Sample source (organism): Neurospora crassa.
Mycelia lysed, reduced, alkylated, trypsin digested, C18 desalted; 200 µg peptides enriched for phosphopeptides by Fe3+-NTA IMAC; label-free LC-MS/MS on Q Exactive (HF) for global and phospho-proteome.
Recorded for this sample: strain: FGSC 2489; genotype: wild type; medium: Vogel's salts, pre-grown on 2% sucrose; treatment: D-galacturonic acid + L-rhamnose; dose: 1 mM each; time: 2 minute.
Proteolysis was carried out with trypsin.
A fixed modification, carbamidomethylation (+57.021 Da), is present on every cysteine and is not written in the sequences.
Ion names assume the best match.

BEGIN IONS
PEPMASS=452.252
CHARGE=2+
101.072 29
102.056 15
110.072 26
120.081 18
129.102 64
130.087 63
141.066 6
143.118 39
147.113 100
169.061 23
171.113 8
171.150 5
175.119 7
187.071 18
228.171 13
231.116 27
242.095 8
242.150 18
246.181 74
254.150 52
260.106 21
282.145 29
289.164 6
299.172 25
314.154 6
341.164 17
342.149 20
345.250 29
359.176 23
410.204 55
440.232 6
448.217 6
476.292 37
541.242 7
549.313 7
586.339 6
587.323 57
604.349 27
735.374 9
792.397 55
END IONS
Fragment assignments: y1 = 147.113 | y2 = 246.181 | y3 = 345.250 | y4 = 476.292 | y5 = 604.349 | b2 = 187.071 | y1-H2O = 129.102 | y1-NH3 = 130.087 | y2-H2O = 228.171 | y5-NH3 = 587.323 | b2-H2O = 169.061 | b3-H2O = 282.145 | b4-H2O = 410.204 | b5-H2O = 541.242 | a1 = 102.056 | int. GI-CO = 143.118 | int. GI = 171.113 | int. MV = 231.116 | int. IQ = 242.150 | int. QM = 260.106 | int. GIQ = 299.172 | int. QMV = 359.176 | Imm-Q = 101.072
Candidate sequences:
* EGIQMVVK (confidence 0.99)
Mods: none
Elemental formula: C39H70N10O12S
Explained intensity: 76%